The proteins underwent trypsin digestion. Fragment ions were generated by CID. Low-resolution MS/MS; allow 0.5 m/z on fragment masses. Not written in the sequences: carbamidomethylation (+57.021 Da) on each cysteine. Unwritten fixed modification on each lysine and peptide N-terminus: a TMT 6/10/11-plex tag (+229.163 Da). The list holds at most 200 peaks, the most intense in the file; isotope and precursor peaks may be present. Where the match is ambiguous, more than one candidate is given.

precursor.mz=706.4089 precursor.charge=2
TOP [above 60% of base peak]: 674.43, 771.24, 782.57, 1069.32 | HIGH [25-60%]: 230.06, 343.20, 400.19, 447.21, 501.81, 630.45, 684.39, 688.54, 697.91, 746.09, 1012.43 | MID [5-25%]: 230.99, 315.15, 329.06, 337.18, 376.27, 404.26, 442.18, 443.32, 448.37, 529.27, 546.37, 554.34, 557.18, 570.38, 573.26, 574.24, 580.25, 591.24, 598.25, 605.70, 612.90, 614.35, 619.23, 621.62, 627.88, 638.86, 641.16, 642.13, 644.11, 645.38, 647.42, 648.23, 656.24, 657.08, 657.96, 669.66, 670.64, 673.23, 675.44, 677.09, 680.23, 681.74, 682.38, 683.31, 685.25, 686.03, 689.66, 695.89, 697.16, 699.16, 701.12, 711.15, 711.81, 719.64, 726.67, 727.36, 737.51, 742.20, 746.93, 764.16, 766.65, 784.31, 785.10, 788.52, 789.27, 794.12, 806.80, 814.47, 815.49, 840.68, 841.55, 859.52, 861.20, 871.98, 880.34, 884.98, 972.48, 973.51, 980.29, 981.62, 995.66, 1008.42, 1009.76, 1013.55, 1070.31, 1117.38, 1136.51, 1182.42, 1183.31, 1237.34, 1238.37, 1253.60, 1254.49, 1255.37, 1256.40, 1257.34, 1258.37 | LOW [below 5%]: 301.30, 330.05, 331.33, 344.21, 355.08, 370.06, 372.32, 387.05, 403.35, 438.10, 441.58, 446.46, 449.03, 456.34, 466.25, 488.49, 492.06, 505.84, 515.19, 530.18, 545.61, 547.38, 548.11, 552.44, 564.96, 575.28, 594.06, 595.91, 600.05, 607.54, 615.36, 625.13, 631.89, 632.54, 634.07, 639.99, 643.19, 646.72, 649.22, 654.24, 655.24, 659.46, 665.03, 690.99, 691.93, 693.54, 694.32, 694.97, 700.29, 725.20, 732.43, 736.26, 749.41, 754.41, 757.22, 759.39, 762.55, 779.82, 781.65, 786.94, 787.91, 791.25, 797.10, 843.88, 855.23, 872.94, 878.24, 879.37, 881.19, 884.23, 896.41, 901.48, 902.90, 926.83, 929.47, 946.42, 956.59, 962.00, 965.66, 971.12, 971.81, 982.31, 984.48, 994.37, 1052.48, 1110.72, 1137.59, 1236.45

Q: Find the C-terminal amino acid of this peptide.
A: R (arginine).

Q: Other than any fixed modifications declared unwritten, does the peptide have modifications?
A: Modifications to report: none.

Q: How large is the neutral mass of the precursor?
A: 1410.803 Da, where the mass equals 2 times (m/z − 1.00728).

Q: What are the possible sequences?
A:
* LGPTLAPEQTR (0.99)

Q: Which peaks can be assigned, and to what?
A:
y10: 1069.32
b6: 782.57
y5: 630.45
b2: 400.19
y9: 1012.43
b1: 343.20
b8: 1008.42
y10 isotope: 1070.31
y6: 701.12
y3: 404.26
y6-18 or a5: 683.31
a1: 315.15
b4: 598.25
y9 isotope: 1013.55
y7: 814.47
b9: 1136.51
a4: 570.38
b4-18: 580.25
y7 isotope: 815.49
b9 isotope: 1137.59

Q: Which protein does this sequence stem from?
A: Inhibitory synaptic factor 1 (Insyn1, Q8CD60, Mus musculus), residues 249 to 259.

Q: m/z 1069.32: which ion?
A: m/z 1069.32 represents y10, namely the last 10 residues (GPTLAPEQTR), charge 1+.

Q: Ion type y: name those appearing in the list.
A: y3, y5, y6, y7, y9 and y10.

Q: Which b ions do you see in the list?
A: b1, b2, b4, b6, b8 and b9.